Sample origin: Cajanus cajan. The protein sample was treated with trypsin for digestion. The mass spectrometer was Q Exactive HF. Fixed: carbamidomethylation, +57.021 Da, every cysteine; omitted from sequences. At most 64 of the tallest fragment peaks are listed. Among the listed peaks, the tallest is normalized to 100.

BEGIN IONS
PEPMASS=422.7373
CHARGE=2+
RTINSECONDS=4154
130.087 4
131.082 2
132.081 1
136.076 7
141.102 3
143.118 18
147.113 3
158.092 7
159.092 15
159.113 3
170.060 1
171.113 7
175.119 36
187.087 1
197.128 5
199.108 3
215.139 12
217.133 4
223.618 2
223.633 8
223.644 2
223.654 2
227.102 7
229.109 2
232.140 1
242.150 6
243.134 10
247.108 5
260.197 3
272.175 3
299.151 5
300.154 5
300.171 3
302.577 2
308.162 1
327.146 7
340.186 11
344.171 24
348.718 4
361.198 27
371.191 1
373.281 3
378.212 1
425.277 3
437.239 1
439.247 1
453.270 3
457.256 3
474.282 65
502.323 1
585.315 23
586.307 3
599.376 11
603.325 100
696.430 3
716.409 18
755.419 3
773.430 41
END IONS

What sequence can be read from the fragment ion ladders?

Since the precursor at m/z 422.7373 has charge 2+, its neutral mass is 843.460 Da.

y series (read from the C-terminus; start 19.018, water plus a proton):
y1 175.119: +156.101 = R
y2 361.198: +186.079 = W
y3 474.282: +113.084 = L/I
y4 603.325: +129.043 = E
y5 716.409: +113.084 = L/I
y6 773.430: +57.021 = G
From the final y ion to the whole peptide (MH+): 71.04 = A

b ladder (N-terminus first), start = proton (1.007):
b? 242.150: +241.143 = a gap consistent with L/I + Q
b? 371.191: +129.041 = E
Delta (MH+ - H2O - last b): 455.27 = an unassigned stretch

Match: AGLEIWR, calculated mass 843.460 Da. The masses do not tell L from I, so that choice is not read from the ladders.

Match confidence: firm
Fragment annotation: y1+ = 175.119, y2+ = 361.198, y3+ = 474.282, y4+ = 603.325, y5+ = 716.409, y6+ = 773.430, b3+ = 242.150, b4+ = 371.191, y1-NH3+ = 158.092, y2-NH3+ = 344.171, y3-NH3+ = 457.256, y4-H2O+ = 585.315, y6-H2O+ = 755.419, y6-H2O++ = 378.212, internal-GL-CO = 143.118, internal-GL = 171.113, internal-LE-CO = 215.139, internal-LE = 243.134, internal-IW-CO = 272.175, internal-GLE = 300.154, internal-IW = 300.171, imm. W = 159.092